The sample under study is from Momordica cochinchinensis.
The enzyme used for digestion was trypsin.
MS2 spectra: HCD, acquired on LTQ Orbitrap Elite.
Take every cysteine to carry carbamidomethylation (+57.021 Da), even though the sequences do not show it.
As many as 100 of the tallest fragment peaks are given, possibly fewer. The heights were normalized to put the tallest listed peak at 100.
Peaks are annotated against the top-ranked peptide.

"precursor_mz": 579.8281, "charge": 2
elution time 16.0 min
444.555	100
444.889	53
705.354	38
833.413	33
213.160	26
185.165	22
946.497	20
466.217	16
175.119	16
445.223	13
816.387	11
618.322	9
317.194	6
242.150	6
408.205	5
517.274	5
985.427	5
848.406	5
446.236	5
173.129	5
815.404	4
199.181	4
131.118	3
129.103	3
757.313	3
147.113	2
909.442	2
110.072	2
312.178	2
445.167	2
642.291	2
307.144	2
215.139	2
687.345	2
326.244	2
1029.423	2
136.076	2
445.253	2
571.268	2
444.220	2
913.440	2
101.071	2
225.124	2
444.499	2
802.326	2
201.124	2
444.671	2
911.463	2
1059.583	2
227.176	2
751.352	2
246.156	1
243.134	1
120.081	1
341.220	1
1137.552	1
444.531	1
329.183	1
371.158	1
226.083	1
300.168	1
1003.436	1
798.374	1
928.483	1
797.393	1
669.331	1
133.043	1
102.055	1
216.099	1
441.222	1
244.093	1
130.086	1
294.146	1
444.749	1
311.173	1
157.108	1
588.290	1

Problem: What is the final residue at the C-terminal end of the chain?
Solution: R (arginine).

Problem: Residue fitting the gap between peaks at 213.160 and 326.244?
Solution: The step is 113.084; leucine or isoleucine (L/I) has residue mass 113.084 and matches it.

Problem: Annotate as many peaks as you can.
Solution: 101.071 = imm. Q | 102.055 = imm. E | 157.108 = y1-H2O | 175.119 = y1 | 185.165 = a2 | 199.181 = int LI-CO | 213.160 = b2 | 216.099 = int QS | 227.176 = int LI | 242.150 = int IQ | 246.156 = y2 | 300.168 = y3-NH3 | 311.173 = int IQS-H2O | 317.194 = y3 | 326.244 = b3 | 329.183 = int IQS | 408.205 = y8-H2O++ | 446.236 = y4 | 517.274 = y5 | 618.322 = y6 | 687.345 = y7-H2O | 705.354 = y7 | 815.404 = y8-H2O | 816.387 = y8-NH3 | 833.413 = y8 | 928.483 = y9-H2O | 946.497 = y9 | 1059.583 = y10

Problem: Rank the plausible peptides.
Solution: VLIQSTAEAAR
Confidence: 99%

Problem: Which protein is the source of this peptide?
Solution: rRNA N-glycosylase (LOC111023563, A0A6J1DRD7, Momordica charantia), residues 181 to 191 (shared; other genes: 1).

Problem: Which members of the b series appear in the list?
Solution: b2 and b3.

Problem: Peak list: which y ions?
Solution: y1, y2, y3, y4, y5, y6, y7, y8, y9 and y10.

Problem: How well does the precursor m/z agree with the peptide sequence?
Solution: Calculated m/z: 579.8275; error: +1.0 ppm.